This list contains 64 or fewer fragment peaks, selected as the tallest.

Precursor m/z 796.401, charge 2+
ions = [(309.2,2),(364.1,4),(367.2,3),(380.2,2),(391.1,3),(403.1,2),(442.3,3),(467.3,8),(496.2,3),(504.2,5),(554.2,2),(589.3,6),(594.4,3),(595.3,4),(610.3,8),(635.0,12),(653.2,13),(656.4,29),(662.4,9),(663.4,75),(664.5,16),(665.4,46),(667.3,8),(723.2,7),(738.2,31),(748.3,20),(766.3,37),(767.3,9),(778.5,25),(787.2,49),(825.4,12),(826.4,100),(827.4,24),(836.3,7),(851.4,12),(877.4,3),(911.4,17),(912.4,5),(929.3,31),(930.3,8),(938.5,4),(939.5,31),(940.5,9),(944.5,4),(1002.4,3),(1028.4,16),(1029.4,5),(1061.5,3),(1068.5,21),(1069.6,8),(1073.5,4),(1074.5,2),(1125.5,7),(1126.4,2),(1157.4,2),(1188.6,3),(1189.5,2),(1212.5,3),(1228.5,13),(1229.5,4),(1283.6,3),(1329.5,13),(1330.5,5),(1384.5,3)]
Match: VYTC(cam)EIYPVSATGK(+4) (prob. 0.99)
Mods: carbamidomethylation on C4 and a SILAC label on K14
Theoretical neutral mass: 1590.7902 Da
Share of listed intensity explained: 78%
Bond coverage: 10 of 13
Stretches of unproven order: V1-Y2, P8-V9, G13-K14
Ions assigned: y3 309.2; b3 364.1; y4 380.2; y5 467.3; a4 496.2; b5 653.2; y12-H2O(2+) 656.4; y7 663.4; y7 iso1 664.5; y12(2+) 665.4; a6 or y13-H2O(2+) 738.2; b6-H2O 748.3; b6 766.3; b6 iso1 767.3; precursor-H2O(2+) 787.2; y8 826.4; y8 iso1 827.4; b7-H2O 911.4; b7-H2O iso1 912.4; b7 929.3; b7 iso1 930.3; y9 939.5; y9 iso1 940.5; y10 1068.5; y10 iso1 1069.6; b9 1125.5; b9 iso1 1126.4; b10 1212.5; y11 1228.5; y11 iso1 1229.5; b11 1283.6; y12 1329.5; y12 iso1 1330.5; b12 1384.5

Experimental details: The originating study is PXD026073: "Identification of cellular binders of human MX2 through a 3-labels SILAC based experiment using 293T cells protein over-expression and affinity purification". Sample origin: Homo sapiens. Experimental condition: strain: 293T; material: cell lysate; extract: streptavidin affinity purification. Enzymatic digestion was performed using trypsin. What were the spectra measured on? LTQ Orbitrap Velos. Expect fragment mass errors of up to 0.5 m/z.